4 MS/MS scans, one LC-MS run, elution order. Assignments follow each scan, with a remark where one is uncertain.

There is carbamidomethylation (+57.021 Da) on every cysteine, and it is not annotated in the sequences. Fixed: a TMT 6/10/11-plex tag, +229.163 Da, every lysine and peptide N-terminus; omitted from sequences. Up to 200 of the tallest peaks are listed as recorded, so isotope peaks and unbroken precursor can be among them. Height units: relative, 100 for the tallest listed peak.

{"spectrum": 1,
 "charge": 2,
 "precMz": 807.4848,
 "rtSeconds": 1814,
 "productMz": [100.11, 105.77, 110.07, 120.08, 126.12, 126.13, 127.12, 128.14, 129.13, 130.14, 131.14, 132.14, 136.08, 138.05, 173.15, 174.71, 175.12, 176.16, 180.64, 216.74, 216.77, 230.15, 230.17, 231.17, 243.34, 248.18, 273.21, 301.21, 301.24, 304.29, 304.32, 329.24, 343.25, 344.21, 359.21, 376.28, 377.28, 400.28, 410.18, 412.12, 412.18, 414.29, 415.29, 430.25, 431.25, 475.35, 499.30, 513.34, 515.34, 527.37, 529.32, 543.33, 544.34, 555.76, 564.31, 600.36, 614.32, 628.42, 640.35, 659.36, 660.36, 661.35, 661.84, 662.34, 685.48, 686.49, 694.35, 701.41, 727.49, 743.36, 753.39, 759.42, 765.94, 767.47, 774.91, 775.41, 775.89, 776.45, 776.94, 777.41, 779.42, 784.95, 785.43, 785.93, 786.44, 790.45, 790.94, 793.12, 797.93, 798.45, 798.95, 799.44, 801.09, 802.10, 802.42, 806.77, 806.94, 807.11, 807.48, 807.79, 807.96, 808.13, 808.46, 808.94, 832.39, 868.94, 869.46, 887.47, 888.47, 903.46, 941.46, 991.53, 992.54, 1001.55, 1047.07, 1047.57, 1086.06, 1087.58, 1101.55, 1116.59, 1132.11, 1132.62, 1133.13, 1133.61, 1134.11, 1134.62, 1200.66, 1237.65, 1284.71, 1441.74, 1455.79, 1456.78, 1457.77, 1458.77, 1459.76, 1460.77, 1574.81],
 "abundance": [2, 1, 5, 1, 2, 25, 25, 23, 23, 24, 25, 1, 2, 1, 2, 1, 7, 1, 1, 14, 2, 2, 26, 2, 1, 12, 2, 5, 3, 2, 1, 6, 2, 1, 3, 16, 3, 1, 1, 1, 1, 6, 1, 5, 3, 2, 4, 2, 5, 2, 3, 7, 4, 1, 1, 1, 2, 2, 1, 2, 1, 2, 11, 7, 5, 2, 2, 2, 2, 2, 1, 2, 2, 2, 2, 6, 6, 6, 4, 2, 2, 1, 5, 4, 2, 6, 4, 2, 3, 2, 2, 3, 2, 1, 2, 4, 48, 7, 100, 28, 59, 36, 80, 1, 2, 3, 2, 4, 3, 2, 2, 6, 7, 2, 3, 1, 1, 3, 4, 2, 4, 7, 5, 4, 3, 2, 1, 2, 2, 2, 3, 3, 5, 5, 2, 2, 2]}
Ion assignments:
110.07  Imm-H
126.12  reporter ion
126.13  reporter ion
127.12  reporter ion
128.14  reporter ion
129.13  reporter ion
130.14  reporter ion
131.14  reporter ion
132.14  reporter ion M+1
230.17  intact tag
231.17  intact tag M+1
273.21  a(1)
301.21  b(1)
376.28  y(1)
377.28  y(1) M+1
414.29  b(2)
415.29  b(2) M+1
513.34  y(2)
527.37  b(3)
600.36  y(3)
628.42  b(4)
701.41  y(4)
727.49  b(5)
807.48  parent++
869.46  y(6)-H2O
887.47  y(6)
1087.58  y(8)
1200.66  y(9)
Plausible peptides:
- AILTVGETSHK (almost certain, 99%)
Precursor error: -0.2 ppm; Backbone bonds with an ion: 9 of 10; Source protein: Extended synaptotagmin-1 (Esyt1, Q9Z1X1); Organism: Rattus norvegicus; Stretches of unproven order: G6-E7

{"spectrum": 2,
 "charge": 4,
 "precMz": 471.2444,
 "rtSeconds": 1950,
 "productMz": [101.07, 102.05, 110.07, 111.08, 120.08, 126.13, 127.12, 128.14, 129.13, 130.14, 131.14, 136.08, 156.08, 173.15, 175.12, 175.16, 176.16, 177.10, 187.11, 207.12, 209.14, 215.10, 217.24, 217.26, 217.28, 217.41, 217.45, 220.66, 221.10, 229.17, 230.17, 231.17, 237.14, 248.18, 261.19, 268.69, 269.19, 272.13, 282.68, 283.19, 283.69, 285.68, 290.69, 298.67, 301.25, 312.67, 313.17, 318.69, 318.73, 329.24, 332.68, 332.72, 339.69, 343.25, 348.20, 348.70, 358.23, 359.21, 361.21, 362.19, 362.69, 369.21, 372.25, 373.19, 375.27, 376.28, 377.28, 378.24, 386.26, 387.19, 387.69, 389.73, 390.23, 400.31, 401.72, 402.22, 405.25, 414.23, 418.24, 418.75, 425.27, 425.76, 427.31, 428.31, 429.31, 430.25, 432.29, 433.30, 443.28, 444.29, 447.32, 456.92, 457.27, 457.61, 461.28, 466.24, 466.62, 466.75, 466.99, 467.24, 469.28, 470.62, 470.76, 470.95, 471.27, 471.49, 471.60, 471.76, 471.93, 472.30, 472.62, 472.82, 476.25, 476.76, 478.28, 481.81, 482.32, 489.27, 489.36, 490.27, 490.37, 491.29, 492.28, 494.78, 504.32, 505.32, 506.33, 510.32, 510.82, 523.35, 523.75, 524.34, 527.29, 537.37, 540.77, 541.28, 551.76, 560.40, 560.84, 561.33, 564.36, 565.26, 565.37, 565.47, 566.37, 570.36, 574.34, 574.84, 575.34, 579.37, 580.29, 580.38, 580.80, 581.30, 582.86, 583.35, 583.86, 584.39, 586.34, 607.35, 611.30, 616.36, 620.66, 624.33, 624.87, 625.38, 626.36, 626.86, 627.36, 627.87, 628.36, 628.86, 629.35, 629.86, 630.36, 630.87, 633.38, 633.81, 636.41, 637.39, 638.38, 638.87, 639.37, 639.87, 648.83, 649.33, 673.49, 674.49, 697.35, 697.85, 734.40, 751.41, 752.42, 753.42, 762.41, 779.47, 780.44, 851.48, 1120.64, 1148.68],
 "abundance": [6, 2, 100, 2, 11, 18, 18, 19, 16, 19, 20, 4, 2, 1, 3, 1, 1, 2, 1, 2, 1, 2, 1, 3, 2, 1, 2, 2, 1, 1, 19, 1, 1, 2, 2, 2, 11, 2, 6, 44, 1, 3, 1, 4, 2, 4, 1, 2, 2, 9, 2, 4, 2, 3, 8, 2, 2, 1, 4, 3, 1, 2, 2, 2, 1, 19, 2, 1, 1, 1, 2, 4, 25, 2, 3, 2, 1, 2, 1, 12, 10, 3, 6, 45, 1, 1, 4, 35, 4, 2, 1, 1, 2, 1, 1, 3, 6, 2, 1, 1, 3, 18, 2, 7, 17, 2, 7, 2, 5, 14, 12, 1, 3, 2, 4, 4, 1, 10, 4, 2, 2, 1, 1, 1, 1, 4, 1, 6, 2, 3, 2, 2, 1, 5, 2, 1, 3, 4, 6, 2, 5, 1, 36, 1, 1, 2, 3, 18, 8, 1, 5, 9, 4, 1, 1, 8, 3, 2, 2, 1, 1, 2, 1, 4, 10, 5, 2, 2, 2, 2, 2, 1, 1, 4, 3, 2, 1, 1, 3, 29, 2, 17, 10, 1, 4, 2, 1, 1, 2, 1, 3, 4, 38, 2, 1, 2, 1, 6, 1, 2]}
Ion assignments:
101.07  Imm-Q
102.05  Imm-E
110.07  Imm-H
111.08  Imm-H M+1
120.08  Imm-F
126.13  reporter ion
127.12  reporter ion
128.14  reporter ion
129.13  reporter ion
130.14  reporter ion
131.14  reporter ion
230.17  intact tag
231.17  intact tag M+1
361.21  b(1)
362.19  b(4)++
362.69  b(4)++ M+1
376.28  y(1)
461.28  a(2)
466.24  y(5)++
466.75  y(5)++ M+1
466.99  parent-NH3++++
467.24  parent-NH3++++ M+1
476.25  b(6)++
476.76  b(6)++ M+1
489.27  b(2)
490.27  b(2) M+1
505.32  y(2)
523.75  y(6)++
551.76  b(7)++
580.29  y(7)++
580.80  y(7)++ M+1
581.30  y(7)++ M+2
616.36  y(3)-NH3
633.38  y(3)
648.83  y(8)++
649.33  y(8)++ M+1
697.35  y(9)++
697.85  y(9)++ M+1
780.44  y(4)
Plausible peptides:
- MQPHLDEFQEK with a sodium ion in place of a proton (+21.982 Da); the site is not settled (more likely than not, 75%)

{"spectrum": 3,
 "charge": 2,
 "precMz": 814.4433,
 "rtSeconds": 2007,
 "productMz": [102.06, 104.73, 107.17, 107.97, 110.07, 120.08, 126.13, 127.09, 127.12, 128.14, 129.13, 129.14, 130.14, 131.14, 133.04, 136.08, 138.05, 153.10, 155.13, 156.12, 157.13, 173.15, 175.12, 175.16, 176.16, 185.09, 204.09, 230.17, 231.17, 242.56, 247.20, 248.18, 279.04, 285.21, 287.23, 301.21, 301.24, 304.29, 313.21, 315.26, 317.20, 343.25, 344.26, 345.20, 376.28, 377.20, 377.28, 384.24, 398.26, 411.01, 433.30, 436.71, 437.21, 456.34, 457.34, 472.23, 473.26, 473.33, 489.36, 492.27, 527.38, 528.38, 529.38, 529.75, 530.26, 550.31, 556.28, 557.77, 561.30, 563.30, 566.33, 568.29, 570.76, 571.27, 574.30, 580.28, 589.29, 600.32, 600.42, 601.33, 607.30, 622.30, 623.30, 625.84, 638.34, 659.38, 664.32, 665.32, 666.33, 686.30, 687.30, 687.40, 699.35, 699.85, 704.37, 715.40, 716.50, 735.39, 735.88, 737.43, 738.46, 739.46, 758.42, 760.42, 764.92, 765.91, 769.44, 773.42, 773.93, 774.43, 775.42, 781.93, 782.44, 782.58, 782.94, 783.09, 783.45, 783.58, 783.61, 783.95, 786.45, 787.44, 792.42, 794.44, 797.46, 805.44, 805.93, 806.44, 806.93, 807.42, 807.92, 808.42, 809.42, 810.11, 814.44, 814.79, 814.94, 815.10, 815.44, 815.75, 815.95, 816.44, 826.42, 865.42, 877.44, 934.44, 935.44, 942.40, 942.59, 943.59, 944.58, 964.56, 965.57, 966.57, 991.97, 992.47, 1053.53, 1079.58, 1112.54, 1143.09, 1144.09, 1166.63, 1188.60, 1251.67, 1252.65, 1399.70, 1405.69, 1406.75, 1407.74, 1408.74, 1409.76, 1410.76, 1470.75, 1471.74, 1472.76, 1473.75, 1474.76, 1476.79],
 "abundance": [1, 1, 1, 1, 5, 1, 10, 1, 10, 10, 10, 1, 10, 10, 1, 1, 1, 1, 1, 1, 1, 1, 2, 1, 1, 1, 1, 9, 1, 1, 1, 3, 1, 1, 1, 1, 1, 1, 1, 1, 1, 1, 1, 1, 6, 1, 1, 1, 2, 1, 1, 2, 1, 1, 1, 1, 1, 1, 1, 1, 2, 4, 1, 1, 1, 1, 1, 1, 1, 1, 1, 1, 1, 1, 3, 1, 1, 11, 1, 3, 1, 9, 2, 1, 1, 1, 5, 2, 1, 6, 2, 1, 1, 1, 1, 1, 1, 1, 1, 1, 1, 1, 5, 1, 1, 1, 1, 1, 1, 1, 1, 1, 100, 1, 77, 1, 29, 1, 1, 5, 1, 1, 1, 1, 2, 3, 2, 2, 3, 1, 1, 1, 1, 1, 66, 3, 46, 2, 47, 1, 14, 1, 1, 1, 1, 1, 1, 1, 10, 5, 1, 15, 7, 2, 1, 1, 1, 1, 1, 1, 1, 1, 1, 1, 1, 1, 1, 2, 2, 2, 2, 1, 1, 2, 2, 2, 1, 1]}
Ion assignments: nothing assigned
Plausible peptides: no reliable match

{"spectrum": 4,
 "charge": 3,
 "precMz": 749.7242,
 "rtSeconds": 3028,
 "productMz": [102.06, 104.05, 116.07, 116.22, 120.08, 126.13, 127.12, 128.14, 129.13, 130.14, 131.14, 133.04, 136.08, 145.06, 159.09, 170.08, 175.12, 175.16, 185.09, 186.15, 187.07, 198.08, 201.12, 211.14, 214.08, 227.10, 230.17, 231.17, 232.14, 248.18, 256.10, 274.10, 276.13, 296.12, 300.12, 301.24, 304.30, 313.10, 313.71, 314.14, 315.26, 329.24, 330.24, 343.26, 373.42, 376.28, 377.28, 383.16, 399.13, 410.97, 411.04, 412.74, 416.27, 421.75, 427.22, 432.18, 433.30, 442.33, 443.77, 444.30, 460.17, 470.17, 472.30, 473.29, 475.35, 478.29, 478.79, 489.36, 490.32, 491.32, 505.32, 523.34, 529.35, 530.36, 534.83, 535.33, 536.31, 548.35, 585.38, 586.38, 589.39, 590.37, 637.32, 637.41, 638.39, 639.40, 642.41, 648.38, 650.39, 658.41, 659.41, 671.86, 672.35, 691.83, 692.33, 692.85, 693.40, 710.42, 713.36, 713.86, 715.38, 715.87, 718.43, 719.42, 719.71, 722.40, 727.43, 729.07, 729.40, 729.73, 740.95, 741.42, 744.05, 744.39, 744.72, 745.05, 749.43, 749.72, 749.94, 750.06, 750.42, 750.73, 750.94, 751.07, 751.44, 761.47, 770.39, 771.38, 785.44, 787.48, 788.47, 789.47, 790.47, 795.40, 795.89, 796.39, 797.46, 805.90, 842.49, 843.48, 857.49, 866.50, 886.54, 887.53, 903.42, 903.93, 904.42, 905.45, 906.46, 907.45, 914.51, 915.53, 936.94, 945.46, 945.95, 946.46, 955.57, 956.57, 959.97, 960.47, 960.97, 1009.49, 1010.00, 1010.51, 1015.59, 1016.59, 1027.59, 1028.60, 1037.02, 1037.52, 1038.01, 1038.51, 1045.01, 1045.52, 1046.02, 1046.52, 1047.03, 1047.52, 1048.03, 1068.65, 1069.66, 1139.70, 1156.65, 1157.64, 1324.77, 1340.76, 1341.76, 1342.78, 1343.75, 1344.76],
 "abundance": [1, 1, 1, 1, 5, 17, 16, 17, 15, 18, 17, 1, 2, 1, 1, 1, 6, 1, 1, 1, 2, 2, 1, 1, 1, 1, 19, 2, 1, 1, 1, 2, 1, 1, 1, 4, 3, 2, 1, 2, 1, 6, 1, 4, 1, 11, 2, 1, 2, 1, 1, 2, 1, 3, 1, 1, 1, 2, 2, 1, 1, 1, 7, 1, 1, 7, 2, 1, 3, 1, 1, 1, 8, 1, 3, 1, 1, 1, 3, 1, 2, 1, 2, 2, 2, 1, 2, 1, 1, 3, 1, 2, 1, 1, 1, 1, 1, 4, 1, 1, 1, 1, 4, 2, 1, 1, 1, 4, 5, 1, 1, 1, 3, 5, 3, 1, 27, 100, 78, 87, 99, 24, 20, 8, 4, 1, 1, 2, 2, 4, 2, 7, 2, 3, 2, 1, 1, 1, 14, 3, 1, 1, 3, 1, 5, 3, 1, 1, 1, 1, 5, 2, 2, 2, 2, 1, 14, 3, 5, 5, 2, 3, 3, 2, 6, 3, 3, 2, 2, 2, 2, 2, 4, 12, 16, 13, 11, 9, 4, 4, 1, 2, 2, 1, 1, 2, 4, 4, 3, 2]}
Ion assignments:
102.06  Imm-E
104.05  Imm-M
120.08  Imm-F
126.13  reporter ion
127.12  reporter ion
128.14  reporter ion
129.13  reporter ion
130.14  reporter ion
131.14  reporter ion
133.04  Imm-C(cam)
230.17  intact tag
231.17  intact tag M+1
301.24  a(1)
329.24  b(1)
376.28  y(1)
377.28  y(1) M+1
442.33  b(2)
473.29  y(2)-NH3
490.32  y(2)
491.32  y(2) M+1
529.35  b(3)
530.36  b(3) M+1
658.41  b(4)
659.41  b(4) M+1
671.86  y(9)++
715.38  y(10)++
744.05  parent-NH3+++
744.39  parent-NH3+++ M+1
744.72  parent-NH3+++ M+2
745.05  parent-NH3+++ M+3
749.72  parent+++
750.06  parent+++ M+1
795.40  y(11)++
903.42  y(13)++
903.93  y(13)++ M+1
904.42  y(13)++ M+2
905.45  b(6)
959.97  y(14)++
960.47  y(14)++ M+1
960.97  y(14)++ M+2
Plausible peptides:
- VLSECSPLMNDIFNK, carrying a sodium ion in place of a proton (+21.982 Da) at an undetermined site (highly likely, 90%)
Source protein: Coatomer subunit beta (Copb1, P23514); Organism: Rattus norvegicus

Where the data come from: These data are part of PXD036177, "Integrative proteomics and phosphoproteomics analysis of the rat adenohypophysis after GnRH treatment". The sample analysed here came from Rattus norvegicus. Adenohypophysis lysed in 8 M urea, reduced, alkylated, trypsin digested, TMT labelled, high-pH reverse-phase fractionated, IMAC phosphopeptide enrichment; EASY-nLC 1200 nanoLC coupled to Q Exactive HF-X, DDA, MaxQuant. Sample conditions: material: adenohypophysis; multiplexed conditions: negative control and GnRH (gonadorelin) treated. For digestion, trypsin was used. Ions fragmented via HCD.